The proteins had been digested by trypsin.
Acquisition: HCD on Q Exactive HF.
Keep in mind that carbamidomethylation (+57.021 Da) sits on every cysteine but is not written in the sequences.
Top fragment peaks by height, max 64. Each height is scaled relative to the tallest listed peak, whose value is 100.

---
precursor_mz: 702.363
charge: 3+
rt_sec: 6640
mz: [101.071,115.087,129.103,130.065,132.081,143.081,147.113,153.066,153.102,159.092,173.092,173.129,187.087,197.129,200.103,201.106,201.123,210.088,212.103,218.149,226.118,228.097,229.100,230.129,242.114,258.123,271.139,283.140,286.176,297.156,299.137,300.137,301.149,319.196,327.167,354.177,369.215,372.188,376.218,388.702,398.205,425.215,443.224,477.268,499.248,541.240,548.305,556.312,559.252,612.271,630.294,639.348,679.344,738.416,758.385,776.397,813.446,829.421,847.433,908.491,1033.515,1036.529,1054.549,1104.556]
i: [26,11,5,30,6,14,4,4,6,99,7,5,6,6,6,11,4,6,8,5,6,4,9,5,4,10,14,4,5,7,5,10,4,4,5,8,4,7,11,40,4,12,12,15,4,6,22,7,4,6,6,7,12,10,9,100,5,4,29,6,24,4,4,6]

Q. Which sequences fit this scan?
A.
1) AAQTALTVGSTAWAPMATGTAK (confident)

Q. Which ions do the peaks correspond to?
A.
m/z 101.071: immonium Q
m/z 115.087: a2
m/z 129.103: y1-H2O
m/z 143.081: b2
m/z 147.113: y1
m/z 159.092: immonium W
m/z 173.092: TA internal
m/z 200.103: AQ internal
m/z 201.106: PM-CO internal
m/z 201.123: y2-NH3
m/z 218.149: y2
m/z 229.100: PM internal
m/z 230.129: y5-H2O 2+
m/z 258.123: AW internal
m/z 271.139: b3
m/z 283.140: AQT-H2O internal
m/z 286.176: TAL internal
m/z 300.137: APM internal
m/z 301.149: AQT internal
m/z 319.196: y3
m/z 354.177: b4-H2O
m/z 372.188: b4
m/z 376.218: y4
m/z 388.702: y8 2+
m/z 425.215: b5-H2O
m/z 443.224: b5
m/z 477.268: y5
m/z 548.305: y6
m/z 556.312: b6
m/z 559.252: PMATGT internal
m/z 639.348: b7-H2O
m/z 679.344: y7
m/z 738.416: b8-H2O
m/z 758.385: y8-H2O
m/z 776.397: y8
m/z 813.446: b9
m/z 829.421: y9-H2O
m/z 847.433: y9
m/z 1033.515: y10
m/z 1054.549: b12-H2O
m/z 1104.556: y11

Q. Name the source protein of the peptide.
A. Uncharacterized protein (CHLRE_09g392867v5, A0A2K3DCH9), residues 1765 to 1786; number of other genes with the same peptide: 1.

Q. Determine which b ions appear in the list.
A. b2, b3, b4, b5, b6 and b9.